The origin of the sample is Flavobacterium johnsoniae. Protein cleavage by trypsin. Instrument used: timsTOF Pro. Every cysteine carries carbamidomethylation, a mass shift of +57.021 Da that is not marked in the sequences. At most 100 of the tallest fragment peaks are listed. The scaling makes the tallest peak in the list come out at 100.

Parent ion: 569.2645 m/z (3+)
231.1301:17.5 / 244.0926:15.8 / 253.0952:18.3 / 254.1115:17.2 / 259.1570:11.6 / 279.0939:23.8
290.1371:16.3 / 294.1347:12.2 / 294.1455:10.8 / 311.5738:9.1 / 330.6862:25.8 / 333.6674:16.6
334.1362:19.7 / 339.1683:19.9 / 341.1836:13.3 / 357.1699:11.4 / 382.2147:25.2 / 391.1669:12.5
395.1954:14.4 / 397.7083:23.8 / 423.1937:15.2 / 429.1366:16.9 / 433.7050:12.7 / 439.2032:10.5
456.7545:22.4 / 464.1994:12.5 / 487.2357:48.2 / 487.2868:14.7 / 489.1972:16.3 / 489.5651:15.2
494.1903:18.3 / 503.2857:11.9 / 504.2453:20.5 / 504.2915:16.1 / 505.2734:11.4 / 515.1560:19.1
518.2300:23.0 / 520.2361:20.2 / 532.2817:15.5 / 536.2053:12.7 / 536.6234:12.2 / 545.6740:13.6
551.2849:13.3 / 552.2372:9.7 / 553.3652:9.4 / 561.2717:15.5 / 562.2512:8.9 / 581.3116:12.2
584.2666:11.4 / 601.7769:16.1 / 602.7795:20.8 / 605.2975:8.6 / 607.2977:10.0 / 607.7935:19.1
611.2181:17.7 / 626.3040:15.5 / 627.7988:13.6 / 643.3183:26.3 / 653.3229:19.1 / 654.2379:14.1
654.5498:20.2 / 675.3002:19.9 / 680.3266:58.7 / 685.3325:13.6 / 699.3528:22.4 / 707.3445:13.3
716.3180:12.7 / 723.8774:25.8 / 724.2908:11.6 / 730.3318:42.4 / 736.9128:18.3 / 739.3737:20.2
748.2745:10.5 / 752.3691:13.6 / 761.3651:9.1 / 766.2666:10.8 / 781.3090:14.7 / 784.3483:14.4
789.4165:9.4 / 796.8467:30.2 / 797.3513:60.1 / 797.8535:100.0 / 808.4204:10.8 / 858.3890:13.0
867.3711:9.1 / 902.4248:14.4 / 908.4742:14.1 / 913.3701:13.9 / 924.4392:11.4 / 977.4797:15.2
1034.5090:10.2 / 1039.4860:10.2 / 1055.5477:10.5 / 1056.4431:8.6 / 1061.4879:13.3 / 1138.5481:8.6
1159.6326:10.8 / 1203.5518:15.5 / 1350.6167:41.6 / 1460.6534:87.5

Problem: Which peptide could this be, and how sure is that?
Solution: IDQFYDMIEKEM[Oxidation]K, probability 99%

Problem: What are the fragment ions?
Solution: 294.1455 (y2), 423.1937 (y3), 551.2849 (y4), 680.3266 (y5), 924.4392 (y7), 1039.4860 (y8), 520.2361 (y8 2+), 601.7769 (y9 2+), 675.3002 (y10 2+), 796.8467 (y12 2+), 357.1699 (b3), 504.2453 (b4), 913.3701 (b7), 487.2868 (y4-CH4SO), 1460.6534 (y11-NH3), 730.3318 (y11-H2O 2+), 339.1683 (b3-H2O), 489.1972 (internal DMIE)

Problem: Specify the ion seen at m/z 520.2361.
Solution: You are looking at y8 2+ at m/z 520.2361, which corresponds to the last 8 residues (DMIEKEMK), charge 2+.

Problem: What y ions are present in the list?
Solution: y2, y3, y4, y5, y7, y8, y9, y10 and y12.

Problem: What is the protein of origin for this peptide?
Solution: Chemotaxis protein MotB (SAMN05444388_11065, A0A1M5SNU0), residues 261 to 273 (not unique: other genes encoding it, 1).

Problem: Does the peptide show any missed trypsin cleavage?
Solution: 1; cleavage was missed after K10.